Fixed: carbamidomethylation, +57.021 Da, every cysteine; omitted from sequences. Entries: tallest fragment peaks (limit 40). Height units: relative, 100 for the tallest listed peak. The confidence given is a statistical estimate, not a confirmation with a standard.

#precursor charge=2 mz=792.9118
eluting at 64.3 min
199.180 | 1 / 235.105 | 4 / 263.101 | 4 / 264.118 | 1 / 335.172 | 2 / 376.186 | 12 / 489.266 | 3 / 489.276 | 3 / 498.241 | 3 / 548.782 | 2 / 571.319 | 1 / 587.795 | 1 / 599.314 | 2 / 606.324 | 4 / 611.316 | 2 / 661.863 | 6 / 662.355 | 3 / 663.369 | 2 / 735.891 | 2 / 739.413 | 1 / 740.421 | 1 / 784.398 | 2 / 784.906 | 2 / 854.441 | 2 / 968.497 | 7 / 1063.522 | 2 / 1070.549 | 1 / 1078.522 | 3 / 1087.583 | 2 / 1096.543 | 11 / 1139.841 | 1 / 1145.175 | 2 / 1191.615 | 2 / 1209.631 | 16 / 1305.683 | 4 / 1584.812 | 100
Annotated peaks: a2 = 235.105, b2 = 263.101, y3 = 335.172, b3 = 376.186, b4 = 489.266, y4 = 498.241, y9++ = 548.782, b5-H2O = 599.314, y5 = 611.316, y11++ = 661.863, y6 = 739.413, precursor-NH3++ = 784.398, precursor-NH3++ M+1 = 784.906, y7 = 854.441, y8 = 968.497, b9-NH3 = 1070.549, y9-H2O = 1078.522, b9 = 1087.583, y9 = 1096.543, y10-H2O = 1191.615, y10 = 1209.631, y11-NH3 = 1305.683, precursor = 1584.812
ID: DFILQNDKLYGMK
Reliability: confident, 99%
Elemental formula: C72H113N17O21S
Theoretical neutral mass: 1583.8018 Da
Precursor error: +4.6 ppm
Share of listed intensity explained: 89%
Bonds covered: 9 of 12
Observed mass: 1583.809 Da

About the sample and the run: The analysed material came from Flavobacterium johnsoniae. Sample conditions: medium: CYE medium. The peptides come from proteins digested with trypsin. Measured on timsTOF Pro.